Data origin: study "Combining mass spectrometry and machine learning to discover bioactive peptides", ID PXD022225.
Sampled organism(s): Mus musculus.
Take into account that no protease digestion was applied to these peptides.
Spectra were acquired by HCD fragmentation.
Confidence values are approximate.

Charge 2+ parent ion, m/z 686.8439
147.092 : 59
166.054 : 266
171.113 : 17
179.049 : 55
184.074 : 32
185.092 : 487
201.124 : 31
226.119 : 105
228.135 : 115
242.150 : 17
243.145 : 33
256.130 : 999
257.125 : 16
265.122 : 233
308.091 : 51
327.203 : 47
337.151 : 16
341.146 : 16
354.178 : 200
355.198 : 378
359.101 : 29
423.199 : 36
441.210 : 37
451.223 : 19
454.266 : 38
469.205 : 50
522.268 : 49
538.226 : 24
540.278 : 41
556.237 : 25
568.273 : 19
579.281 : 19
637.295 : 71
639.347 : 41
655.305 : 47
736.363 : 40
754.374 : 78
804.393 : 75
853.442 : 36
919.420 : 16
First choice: (+42.01)-AAAVVDPQQSVVM(+15.99), confident, 99%
Formula: C58H97N15O21S
Monoisotopic mass: 1371.6704 Da
Protein: Perilipin-2 (Plin2, P43883)
Residues: 2-14
Taxon: Mus musculus
Precursor neutral mass: 1371.673 Da
Order not shown by the fragments: A1-A2, P7-Q8, S10-V11
Fragment ions: 166.054 y1, 171.113 int AV, 185.092 b2, 201.124 y2-CH4SO, 226.119 int PQ, 228.135 a3, 242.150 int AAV, 256.130 b3, 257.125 int QQ, 265.122 y2, 327.203 a4, 341.146 int DPQ, 354.178 int PQQ, 355.198 b4, 441.210 int PQQS, 451.223 y4, 454.266 b5, 469.205 int DPQQ, 540.278 int PQQSV, 579.281 y5, 639.347 int PQQSVV, 804.393 y7, 919.420 y8